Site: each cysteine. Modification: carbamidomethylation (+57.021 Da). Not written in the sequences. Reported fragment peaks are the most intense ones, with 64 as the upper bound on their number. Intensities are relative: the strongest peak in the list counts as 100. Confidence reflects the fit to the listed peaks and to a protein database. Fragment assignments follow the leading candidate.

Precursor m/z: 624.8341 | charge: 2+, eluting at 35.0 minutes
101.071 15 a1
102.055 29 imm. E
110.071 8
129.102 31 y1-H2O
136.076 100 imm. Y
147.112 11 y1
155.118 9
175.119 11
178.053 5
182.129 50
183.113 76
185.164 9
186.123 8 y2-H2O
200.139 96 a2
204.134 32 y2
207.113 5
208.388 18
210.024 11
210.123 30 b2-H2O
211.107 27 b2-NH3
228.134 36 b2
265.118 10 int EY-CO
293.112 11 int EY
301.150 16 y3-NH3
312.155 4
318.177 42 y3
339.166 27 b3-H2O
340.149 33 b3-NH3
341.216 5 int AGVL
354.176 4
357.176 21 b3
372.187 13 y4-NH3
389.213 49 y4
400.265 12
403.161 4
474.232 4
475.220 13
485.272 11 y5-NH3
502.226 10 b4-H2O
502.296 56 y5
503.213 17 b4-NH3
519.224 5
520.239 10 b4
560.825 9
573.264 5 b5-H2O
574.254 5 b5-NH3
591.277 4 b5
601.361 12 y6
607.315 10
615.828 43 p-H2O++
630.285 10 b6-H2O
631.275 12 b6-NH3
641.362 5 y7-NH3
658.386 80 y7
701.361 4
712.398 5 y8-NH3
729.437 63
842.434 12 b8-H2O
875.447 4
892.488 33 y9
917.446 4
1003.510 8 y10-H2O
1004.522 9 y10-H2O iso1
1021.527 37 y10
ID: QVEYAGVLANGK
Probability: 99%
Modified residues: none | Theoretical neutral mass: 1247.6510 Da | Share of listed intensity explained: 75% | Bonds covered: 10 of 11 | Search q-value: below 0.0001 | Neutral mass: 1247.654 Da | Residues the ladder does not order: Q1-V2

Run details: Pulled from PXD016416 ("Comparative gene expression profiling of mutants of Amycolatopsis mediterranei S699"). The sample under study is from Amycolatopsis mediterranei S699. Sample details: material: cells. enzyme=trypsin. What were the spectra measured on? Q Exactive.